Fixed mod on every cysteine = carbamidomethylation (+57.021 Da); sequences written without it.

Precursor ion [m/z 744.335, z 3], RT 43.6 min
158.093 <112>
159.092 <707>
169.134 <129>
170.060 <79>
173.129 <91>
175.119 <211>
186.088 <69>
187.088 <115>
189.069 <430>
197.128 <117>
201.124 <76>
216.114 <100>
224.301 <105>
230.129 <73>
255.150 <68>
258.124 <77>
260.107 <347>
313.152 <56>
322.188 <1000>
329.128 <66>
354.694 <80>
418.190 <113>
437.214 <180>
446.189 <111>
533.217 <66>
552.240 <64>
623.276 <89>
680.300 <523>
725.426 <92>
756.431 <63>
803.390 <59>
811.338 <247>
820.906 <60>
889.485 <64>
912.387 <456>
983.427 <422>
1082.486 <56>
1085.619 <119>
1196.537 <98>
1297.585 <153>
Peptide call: MGAWSADSKTNVATMGADDFR
Assignment confidence: very high
PTMs: none
Monoisotopic mass: 2229.9783 Da
Bond coverage: 16 of 20
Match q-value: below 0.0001
Precursor neutral mass: 2229.983 Da
Fragment annotation:
175.119,y1
322.188,y2
437.214,y3
552.240,y4
623.276,y5
680.300,y6
811.338,y7
912.387,y8
983.427,y9
1082.486,y10
1196.537,y11
1297.585,y12
189.069,b2
260.107,b3
446.189,b4
533.217,b5
158.093,y1-NH3
418.190,a4
230.129,internal-AW-CO
258.124,internal-AW
159.092,W immonium

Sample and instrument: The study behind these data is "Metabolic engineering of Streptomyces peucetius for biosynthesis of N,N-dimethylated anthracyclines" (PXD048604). The sample derives from Streptomyces peucetius subsp. caesius. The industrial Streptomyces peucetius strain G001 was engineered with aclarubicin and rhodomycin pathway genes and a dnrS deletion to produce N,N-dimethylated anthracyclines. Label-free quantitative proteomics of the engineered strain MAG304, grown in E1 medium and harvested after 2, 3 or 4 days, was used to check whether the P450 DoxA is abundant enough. The digesting enzyme was trypsin. How were the spectra acquired? On Q Exactive HF, using HCD.